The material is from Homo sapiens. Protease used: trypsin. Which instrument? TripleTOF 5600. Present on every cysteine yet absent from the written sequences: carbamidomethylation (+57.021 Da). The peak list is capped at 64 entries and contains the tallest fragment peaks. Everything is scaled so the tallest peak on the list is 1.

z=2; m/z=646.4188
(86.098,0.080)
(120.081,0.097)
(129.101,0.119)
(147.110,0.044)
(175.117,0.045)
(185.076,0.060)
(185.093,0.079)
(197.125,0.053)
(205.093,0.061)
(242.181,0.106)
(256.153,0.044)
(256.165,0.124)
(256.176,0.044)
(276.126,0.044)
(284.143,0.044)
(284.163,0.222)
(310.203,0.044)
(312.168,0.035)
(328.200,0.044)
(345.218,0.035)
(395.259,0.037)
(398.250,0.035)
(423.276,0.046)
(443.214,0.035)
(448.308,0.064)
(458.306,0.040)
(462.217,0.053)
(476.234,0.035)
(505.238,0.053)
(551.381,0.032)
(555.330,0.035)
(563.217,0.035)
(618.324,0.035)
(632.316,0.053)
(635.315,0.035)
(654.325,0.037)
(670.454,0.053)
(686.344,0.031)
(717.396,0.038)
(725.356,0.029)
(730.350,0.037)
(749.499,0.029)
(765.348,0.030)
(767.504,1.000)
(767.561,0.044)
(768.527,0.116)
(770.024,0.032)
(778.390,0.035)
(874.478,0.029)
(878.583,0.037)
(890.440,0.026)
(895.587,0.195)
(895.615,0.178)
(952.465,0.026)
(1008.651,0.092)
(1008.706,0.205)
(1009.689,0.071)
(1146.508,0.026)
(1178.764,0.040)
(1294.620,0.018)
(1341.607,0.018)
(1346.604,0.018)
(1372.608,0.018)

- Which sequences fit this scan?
  (ac)-AAVLKPVLLGLR (confidence 99%)

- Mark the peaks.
  86.098 → imm(L/I)
175.117 → y1
185.093 → b2
256.165 → a3
284.163 → b3
328.200 → y3-17
345.218 → y3
448.308 → y8^2
458.306 → y4
670.454 → y6
767.504 → y7
878.583 → y8-17
895.615 → y8
1008.706 → y9

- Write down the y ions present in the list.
  y1, y3, y4, y6, y7, y8 and y9.

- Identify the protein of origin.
  Programmed cell death protein 2-like (PDCD2L, Q9BRP1), residues 2 to 13.

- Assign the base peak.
  It is y7 at m/z 767.504: the last 7 residues (PVLLGLR), charge 1+.

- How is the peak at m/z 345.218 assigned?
  The ion y3 gives the peak at m/z 345.218; it corresponds to the last 3 residues (GLR), charge 1+.